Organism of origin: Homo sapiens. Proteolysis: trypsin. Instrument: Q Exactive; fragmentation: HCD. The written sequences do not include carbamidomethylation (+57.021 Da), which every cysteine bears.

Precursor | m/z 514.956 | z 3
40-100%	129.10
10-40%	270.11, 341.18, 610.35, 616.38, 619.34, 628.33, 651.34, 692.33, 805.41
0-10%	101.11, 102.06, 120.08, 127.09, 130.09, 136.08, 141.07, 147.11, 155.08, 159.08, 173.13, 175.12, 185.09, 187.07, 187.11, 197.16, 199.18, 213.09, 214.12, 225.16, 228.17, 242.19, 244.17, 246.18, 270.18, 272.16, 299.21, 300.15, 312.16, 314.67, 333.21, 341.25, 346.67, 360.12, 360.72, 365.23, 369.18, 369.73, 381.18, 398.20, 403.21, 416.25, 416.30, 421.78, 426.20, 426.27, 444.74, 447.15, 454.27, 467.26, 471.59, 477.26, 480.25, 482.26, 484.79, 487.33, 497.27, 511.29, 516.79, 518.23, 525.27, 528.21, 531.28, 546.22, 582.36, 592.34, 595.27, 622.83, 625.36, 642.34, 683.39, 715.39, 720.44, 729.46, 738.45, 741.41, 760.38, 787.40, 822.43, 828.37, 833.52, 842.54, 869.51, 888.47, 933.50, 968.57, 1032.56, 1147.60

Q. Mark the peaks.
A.
mz,ion
147.11,y1
246.18,y2
333.21,y3
480.25,y4
595.27,y5
692.33,y6
346.67,y6^2
805.41,y7
403.21,y7^2
933.50,y8
467.26,y8^2
1032.56,y9
516.79,y9^2
1147.60,y10
622.83,y11^2
651.34,y12^2
715.39,y13^2
477.26,y13^3
242.19,b2
299.21,b3
511.29,b5
610.35,b6
738.45,b7
369.73,b7^2
426.27,b8^2
129.10,y1-18
130.09,y1-17
228.17,y2-18
416.25,y4-64
531.28,y5-64
628.33,y6-64
314.67,y6-64^2
741.41,y7-64
787.40,y7-18
869.51,y8-64
968.57,y9-64
484.79,y9-64^2
619.34,y12-64^2
642.34,y12-18^2
683.39,y13-64^2
225.16,b2-17
592.34,b6-18
720.44,b7-18
360.72,b7-18^2
833.52,b8-18
582.36,a6
270.11,internal-GPD
312.16,internal-PDV
341.25,internal-VKL
360.12,internal-PDM[+15.9949]
369.18,internal-GPDV
398.20,internal-KGPD
447.15,internal-PDM[+15.9949]S
454.27,internal-KLPD
546.22,internal-PDM[+15.9949]SV
101.11,imm. K

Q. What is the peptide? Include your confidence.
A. LKGPDVKLPDM[+15.9949]SVK 99%